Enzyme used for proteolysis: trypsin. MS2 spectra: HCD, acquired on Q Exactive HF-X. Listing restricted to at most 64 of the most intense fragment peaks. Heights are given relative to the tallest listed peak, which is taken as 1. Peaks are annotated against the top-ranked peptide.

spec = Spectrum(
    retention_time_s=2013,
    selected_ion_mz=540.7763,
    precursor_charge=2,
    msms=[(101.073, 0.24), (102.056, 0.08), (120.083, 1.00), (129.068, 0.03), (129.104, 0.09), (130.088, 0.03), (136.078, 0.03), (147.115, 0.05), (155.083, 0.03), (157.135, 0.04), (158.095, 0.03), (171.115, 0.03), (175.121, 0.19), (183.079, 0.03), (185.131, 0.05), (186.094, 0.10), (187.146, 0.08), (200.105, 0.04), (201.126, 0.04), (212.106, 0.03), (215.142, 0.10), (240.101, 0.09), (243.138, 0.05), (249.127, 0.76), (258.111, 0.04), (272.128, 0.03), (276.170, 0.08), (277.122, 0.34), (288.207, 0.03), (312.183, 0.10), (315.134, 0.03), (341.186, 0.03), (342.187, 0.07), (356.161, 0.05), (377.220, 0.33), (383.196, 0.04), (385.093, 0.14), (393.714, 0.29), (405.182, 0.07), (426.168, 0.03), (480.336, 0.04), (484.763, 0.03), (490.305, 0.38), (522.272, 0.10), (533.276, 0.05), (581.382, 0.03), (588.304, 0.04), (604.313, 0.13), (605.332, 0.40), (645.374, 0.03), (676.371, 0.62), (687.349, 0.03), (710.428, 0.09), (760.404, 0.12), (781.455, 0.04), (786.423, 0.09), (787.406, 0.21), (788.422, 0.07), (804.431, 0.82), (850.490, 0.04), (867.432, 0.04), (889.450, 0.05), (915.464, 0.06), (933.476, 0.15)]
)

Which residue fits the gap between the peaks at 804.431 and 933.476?
The gap is 129.045, which matches glutamate (E), residue mass 129.043.

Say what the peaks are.
120.083 is F immonium | 804.431 is y_7 | 249.127 is a_2 | 676.371 is y_6 | 605.332 is y_5 | 490.305 is y_4 | 277.122 is b_2 | 377.220 is y_3 | 393.714 is y_7-H2O^2 | 101.073 is Q immonium | 787.406 is y_7-NH3 | 175.121 is y_1 | 933.476 is y_8 | 215.142 is internal-IT | 240.101 is internal-EQ-H2O | 786.423 is y_7-H2O | 102.056 is E immonium | 187.146 is internal-IT-CO | 276.170 is y_2 | 405.182 is b_3 | 915.464 is y_8-H2O | 200.105 is internal-QA | 258.111 is internal-EQ | 588.304 is y_5-NH3 | 315.134 is internal-QAD | 158.095 is y_1-NH3

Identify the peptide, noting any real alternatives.
FEQADITTR
Confidence: near certain

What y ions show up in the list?
y1, y2, y3, y4, y5, y6, y7 and y8.